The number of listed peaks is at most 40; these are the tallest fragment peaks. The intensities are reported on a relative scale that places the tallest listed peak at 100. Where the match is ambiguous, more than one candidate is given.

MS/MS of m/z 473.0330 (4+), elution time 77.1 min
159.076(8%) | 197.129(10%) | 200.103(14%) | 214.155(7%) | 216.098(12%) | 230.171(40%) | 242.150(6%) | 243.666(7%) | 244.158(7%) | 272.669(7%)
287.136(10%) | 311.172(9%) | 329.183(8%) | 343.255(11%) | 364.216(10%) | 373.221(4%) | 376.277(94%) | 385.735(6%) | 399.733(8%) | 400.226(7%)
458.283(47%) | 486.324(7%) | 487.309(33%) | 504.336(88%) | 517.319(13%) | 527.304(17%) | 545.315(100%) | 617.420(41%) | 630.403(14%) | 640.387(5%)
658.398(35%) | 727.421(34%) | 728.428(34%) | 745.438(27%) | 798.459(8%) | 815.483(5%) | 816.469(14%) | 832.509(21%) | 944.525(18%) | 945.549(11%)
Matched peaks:
mz,ion
376.277,y1 +K[+229.1629]
504.336,y2 +Q
617.420,y3 +L
832.509,y5 +SQ
343.255,b1 +[+229.1629]-I
458.283,b2 +D
545.315,b3 +S
658.398,b4 +L
745.438,b5 +S
816.469,b6 +A
944.525,b7 +Q
486.324,y2-18
487.309,y2-17
244.158,y2-17^2+
815.483,y5-17
527.304,b3-18
640.387,b4-18
727.421,b5-18
798.459,b6-18
517.319,a3
630.403,a4
159.076,int(SA)
200.103,int(AQ)
214.155,int(QL-28)
216.098,int(SQ)
242.150,int(QL)
287.136,int(SAQ)
311.172,int(QLS-18)
329.183,int(QLS)
230.171,whole tag
Best hit: [+229.1629]-IDSLSAQLSQLQK[+229.1629] (confidence 99%)
Modified residues: a TMT 6/10/11-plex tag on the N-terminus and a TMT 6/10/11-plex tag on K13 | Chemical formula: C77[13C]8H147N19[15N]2O26 | Calculated mass: 1888.1035 Da | Precursor mass error: -0.3 ppm | Explained intensity: 88% | Cleavages seen: 11 of 12 | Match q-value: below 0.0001 | From protein: Prelamin-A/C (LMNA, P02545) | Observed mass: 1888.103 Da

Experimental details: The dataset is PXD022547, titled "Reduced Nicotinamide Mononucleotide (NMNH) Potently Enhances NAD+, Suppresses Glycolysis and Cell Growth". The analysed material came from Homo sapiens. Recorded for this sample: material: cultured cells. Enzyme used for proteolysis: trypsin. Fragment spectra were generated by HCD and measured on Orbitrap Fusion Lumos.